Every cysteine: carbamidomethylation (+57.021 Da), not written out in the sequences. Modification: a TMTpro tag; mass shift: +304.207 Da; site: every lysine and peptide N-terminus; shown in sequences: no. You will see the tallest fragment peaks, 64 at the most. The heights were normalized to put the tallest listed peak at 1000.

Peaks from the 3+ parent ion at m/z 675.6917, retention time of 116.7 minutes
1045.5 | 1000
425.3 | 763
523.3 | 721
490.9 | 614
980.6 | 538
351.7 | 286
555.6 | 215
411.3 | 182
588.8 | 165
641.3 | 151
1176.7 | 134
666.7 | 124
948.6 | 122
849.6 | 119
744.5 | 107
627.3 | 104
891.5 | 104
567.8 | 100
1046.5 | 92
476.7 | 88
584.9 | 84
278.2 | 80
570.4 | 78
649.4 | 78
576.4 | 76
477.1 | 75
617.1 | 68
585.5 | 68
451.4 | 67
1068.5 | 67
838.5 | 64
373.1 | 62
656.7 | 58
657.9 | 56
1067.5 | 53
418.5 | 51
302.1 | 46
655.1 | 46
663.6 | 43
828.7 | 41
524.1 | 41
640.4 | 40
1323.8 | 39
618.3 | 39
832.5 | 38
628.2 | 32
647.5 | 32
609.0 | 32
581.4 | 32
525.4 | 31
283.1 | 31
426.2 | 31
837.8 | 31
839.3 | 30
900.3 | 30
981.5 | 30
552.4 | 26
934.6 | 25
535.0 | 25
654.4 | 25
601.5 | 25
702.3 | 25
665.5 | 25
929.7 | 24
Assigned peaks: 278.2 is b2 2+, 351.7 is b3 2+, 418.5 is b1, 425.3 is b4 2+, 490.9 is b5 2+, 555.6 is b2, 567.8 is b7 2+, 576.4 is y6, 641.3 is b8 2+, 702.3 is b3, 744.5 is y8, 849.6 is b4, 891.5 is y9, 948.6 is y10, 980.6 is b5, 981.5 is b5 iso1, 1045.5 is y11, 1046.5 is y11 iso1, 1176.7 is y12, 1323.8 is y13
Shortlist:
1. LHFFMPGFAPLTAQGS, very high, 99%
Mods: only the fixed ones
Monoisotopic mass: 2024.0514 Da
Explained intensity: 60%
Protein's organism: Mus musculus
Observed mass: 2024.053 Da

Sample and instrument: The material is from Mus musculus. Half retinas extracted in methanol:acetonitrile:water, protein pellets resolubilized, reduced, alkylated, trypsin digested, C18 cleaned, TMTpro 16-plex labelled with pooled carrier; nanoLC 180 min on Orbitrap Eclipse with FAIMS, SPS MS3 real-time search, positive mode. Recorded for this sample: material: retina; mixed conditions: nine mouse strains at 4, 12 and 18 months, both sexes, plus pooled carrier channel. Enzyme: trypsin. Data were collected with CID fragmentation on Orbitrap Eclipse. Fragments were measured at unit resolution, so match them within 0.5 m/z.